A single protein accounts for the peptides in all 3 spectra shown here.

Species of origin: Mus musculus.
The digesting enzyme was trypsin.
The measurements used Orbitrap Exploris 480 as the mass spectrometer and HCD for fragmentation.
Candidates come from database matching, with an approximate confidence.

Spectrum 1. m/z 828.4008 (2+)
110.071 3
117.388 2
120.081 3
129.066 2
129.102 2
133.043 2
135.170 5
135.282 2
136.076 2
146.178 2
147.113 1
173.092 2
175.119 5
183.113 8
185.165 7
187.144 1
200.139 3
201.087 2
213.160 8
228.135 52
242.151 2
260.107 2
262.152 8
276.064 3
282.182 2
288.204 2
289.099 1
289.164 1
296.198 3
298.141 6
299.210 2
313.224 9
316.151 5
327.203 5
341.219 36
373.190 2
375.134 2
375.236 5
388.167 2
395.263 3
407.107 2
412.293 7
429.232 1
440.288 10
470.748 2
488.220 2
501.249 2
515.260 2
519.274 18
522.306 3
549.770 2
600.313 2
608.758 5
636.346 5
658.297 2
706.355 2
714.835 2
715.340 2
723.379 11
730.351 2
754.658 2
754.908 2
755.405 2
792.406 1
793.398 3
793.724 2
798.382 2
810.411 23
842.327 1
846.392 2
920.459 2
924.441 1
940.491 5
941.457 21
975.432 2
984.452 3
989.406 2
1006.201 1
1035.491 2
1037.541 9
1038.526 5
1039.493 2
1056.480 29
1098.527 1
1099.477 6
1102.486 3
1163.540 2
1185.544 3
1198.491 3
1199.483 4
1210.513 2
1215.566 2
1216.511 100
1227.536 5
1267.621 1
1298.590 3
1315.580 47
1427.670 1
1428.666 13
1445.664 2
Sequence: GAVLVC[Carbamidomethyl]DMSSNFLSR - near certain, 99%
Fragment matches:
imm(F)	120.081
b2	129.066
imm(C(cam))	133.043
y1	175.119
int. VL-CO	185.165
a3	200.139
int. VL	213.160
b3	228.135
int. VC[Carbamidomethyl]	260.107
y2	262.152
int. C[Carbamidomethyl]D	276.064
a4	313.224
b4	341.219
int. LVC[Carbamidomethyl]	373.190
int. VC[Carbamidomethyl]D	375.134
y3	375.236
int. C[Carbamidomethyl]DM	407.107
a5	412.293
b5	440.288
int. LVC[Carbamidomethyl]D	488.220
y4	522.306
b6	600.313
y10²⁺	608.758
y5	636.346
y11²⁺	658.297
y6-NH3	706.355
y12²⁺	714.835
b7	715.340
y6	723.379
y7-H2O	792.406
y7	810.411
b8	846.392
y8	941.457
y9	1056.480
y10-H2O	1198.491
y10-NH3	1199.483
y10	1216.511
y11	1315.580
y12	1428.666

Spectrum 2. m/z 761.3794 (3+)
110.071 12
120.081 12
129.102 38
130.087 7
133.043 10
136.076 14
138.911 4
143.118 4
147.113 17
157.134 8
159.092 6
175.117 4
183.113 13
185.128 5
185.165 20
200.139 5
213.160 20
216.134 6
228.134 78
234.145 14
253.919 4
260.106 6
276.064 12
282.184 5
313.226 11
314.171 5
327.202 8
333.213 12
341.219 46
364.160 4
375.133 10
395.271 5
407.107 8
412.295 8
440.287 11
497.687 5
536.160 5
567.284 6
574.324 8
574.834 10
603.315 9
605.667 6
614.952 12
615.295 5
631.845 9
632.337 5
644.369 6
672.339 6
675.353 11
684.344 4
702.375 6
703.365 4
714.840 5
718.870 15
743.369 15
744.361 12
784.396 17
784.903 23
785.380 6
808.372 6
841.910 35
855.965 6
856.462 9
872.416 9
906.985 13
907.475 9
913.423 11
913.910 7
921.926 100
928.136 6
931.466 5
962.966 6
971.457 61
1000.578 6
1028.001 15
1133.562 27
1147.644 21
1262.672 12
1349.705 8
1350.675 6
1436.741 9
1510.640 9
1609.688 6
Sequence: GAVLVC[Carbamidomethyl]DMSSN[Deamidated]FLSRPVDVSK - near certain, 99%
Fragment matches:
imm(F)	120.081
y1-H2O	129.102
y1-NH3	130.087
imm(C(cam))	133.043
y1	147.113
int. VL-CO	185.165
a3	200.139
int. VL	213.160
y2-H2O	216.134
b3	228.134
y2	234.145
int. VC[Carbamidomethyl]	260.106
int. C[Carbamidomethyl]D	276.064
a4	313.226
y6-NH3²⁺	314.171
y3	333.213
b4	341.219
int. VC[Carbamidomethyl]D	375.133
int. C[Carbamidomethyl]DM	407.107
a5	412.295
b5	440.287
y10²⁺	574.324
y11²⁺	631.845
y6	644.369
y12²⁺	675.353
y13²⁺	718.870
y14²⁺	784.396
y14²⁺ M+1	784.903
y15²⁺	841.910
y16²⁺	921.926
y17²⁺	971.457
y9	1000.578
y18²⁺	1028.001
y10	1147.644
y11	1262.672
y12	1349.705
y13	1436.741

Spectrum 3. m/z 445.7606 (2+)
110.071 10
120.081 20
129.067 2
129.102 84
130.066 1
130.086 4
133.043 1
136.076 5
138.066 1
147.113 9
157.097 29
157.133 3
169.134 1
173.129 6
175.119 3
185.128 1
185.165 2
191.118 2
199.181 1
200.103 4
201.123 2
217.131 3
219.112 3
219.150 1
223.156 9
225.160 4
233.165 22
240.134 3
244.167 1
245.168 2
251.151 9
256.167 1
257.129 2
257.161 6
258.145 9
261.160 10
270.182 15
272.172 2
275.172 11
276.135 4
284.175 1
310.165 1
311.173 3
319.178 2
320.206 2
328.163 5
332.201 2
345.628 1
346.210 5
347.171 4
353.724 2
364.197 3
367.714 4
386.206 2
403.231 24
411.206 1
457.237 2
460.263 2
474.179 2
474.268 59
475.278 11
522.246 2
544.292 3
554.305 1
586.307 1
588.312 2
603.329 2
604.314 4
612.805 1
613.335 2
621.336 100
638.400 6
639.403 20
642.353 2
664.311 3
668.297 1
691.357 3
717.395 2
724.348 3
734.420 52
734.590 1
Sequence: GVIFAGAQK - near certain, 99%
Fragment matches:
imm(F)	120.081
int. AG	129.067
a2	129.102
y1-NH3	130.086
y1	147.113
b2	157.097
int. FA-CO	191.118
int. AQ	200.103
int. FA	219.112
int. IF-CO	233.165
y2-H2O	257.161
y2-NH3	258.145
int. IF	261.160
b3	270.182
y2	275.172
int. FAG	276.135
y6²⁺	311.173
int. AGAQ	328.163
y3	346.210
int. FAGA	347.171
y7²⁺	367.714
y4-NH3	386.206
y4	403.231
y5-NH3	457.237
y5	474.268
y6-NH3	604.314
y6	621.336
y7-NH3	717.395
y7	734.420

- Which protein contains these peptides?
  Phosphoserine aminotransferase (Psat1, Q99K85).

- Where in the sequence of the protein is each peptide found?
  GAVLVCDMSSNFLSR (170-184), GAVLVCDMSSNFLSRPVDVSK (170-190), GVIFAGAQK (192-200).

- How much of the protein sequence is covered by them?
  Residue count: 30 covered of 370 total (8%).